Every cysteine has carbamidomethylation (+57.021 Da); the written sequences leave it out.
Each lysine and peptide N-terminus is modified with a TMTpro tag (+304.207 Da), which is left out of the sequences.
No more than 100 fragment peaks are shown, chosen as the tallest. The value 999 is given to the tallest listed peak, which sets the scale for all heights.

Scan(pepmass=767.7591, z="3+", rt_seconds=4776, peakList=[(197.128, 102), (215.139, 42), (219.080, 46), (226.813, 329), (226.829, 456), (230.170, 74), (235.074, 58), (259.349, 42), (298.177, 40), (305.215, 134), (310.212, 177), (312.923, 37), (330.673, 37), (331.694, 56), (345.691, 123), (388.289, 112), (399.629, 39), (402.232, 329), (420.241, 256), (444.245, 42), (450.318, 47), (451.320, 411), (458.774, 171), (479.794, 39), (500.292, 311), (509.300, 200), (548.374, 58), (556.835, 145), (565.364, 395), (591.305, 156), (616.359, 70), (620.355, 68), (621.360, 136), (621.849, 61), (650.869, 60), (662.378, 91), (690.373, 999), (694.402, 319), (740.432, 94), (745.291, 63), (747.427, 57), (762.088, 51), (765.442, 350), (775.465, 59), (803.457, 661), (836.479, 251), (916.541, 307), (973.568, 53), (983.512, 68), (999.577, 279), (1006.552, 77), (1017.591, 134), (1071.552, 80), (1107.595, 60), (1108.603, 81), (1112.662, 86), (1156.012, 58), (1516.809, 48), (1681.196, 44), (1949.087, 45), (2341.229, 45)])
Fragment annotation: 451.32: y(1) +K; 565.36: y(2) +N; 694.40: y(3) +E; 765.44: y(4) +A; 836.48: y(5) +A; 983.51: y(6) +M(+15.99); 420.24: b(1) +N(+0.98); 591.31: b(4) +GGG; 690.37: b(5) +V; 803.46: b(6) +I; 916.54: b(7) +L; 1017.59: b(8) +T; 747.43: y(4)-H2O; 1006.55: y(7)-CH4SO; 1107.60: y(8)-CH4SO; 999.58: b(8)-H2O; 1112.66: b(9)-H2O; 662.38: a(5); 775.47: a(6); 762.09: p-NH3^3; 197.13: int LT-H2O; 215.14: int LT; 219.08: int M(+15.99)A; 235.07: int SM(+15.99); 305.22: intact tag; 1108.60: y(8)-CH4SO M+1
Hits:
1. N(+0.98)GGGVILTITSM(+15.99)AAENK - 99%
Mods: deamidation on N1 and oxidation on M12 | Molecular formula: C86[13C]14H171N21[15N]4O33S | Theoretical neutral mass: 2300.2543 Da | Mass error: +0.5 ppm | Matched intensity: 59% | Backbone bonds with an ion: 12 of 16 | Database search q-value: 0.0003 | Residues the ladder does not order: I9-S11

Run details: Protease used: trypsin. The instrument used was Orbitrap Fusion Lumos.